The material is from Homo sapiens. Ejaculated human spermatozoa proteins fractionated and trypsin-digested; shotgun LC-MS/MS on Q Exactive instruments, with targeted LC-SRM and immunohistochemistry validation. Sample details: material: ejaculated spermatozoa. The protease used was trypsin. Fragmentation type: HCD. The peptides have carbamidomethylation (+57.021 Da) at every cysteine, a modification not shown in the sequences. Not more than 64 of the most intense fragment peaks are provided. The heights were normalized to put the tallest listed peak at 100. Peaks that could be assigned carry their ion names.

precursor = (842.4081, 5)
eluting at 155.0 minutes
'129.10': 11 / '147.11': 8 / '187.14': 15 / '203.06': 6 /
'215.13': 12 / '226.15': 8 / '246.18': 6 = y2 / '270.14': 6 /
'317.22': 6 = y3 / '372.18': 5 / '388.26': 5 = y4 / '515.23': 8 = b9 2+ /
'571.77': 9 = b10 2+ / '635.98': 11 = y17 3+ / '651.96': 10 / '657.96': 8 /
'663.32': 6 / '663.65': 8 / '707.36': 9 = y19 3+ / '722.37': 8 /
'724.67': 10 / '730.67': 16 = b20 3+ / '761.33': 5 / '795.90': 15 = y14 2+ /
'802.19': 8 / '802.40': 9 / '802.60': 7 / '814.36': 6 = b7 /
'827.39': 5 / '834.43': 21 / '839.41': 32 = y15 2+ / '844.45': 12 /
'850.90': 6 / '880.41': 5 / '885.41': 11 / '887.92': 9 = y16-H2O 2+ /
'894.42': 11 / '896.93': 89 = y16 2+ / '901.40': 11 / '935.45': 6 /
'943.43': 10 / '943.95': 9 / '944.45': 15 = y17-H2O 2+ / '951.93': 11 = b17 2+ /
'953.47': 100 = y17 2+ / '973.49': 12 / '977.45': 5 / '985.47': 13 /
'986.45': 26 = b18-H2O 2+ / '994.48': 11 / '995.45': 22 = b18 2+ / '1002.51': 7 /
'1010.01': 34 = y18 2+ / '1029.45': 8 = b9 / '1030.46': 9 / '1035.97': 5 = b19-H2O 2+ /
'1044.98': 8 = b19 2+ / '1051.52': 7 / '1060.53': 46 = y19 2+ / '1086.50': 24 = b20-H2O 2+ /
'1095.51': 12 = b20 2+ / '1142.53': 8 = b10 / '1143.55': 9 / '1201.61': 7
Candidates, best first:
1) SDPKQEESQISGKEEETSVTILDSSEEDKEKEEVAAVK | 0.90
Elemental formula: C174H287N45O75; Calculated mass: 4207.0027 Da; Mass error: +0.3 ppm; Bonds covered: 14 of 37; Precursor neutral mass: 4207.004 Da